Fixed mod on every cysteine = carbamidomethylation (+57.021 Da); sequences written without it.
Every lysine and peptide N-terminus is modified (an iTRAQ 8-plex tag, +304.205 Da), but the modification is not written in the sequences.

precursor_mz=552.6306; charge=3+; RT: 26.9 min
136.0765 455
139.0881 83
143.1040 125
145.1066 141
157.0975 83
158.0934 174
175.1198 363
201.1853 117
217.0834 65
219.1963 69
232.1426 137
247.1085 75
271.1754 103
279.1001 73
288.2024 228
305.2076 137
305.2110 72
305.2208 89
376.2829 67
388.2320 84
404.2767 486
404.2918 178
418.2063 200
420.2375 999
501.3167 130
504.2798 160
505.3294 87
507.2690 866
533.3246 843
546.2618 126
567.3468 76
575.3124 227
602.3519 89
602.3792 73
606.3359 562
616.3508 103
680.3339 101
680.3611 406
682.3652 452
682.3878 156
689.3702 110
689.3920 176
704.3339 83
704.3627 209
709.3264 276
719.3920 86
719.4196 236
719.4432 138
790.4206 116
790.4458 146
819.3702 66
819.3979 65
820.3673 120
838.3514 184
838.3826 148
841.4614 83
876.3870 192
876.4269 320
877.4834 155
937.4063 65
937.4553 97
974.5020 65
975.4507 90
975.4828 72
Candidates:
1) VYDPSTSTLNVR, 0.99
Chemical formula: C65[13C]7H118N19[15N]O24; Calculated mass: 1654.8833 Da; Precursor mass error: -8.0 ppm; Intensity explained: 23%; Bond coverage: 10 of 11; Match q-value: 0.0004; Protein match: Collagen type XII alpha 1 chain (COL12A1, A0ABI7XGY5); Position in protein: 1851-1862; Protein's organism: Felis catus; Neutral mass: 1654.870 Da
Peak assignments:
ion	m/z
imm. Y	136.0765
y1-17	158.0934
y1	175.1198
a1	376.2829
y3	388.2320
b1	404.2767
y4	501.3167
b2	567.3468
y5	602.3519
b3	682.3652
y6	689.3920
y7	790.4458
y8	877.4834

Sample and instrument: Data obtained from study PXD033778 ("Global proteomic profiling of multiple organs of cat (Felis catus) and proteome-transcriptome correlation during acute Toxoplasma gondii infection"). Sample origin: Felis catus. Proteins were subjected to digestion with trypsin. The mass spectrometer was TripleTOF 5600.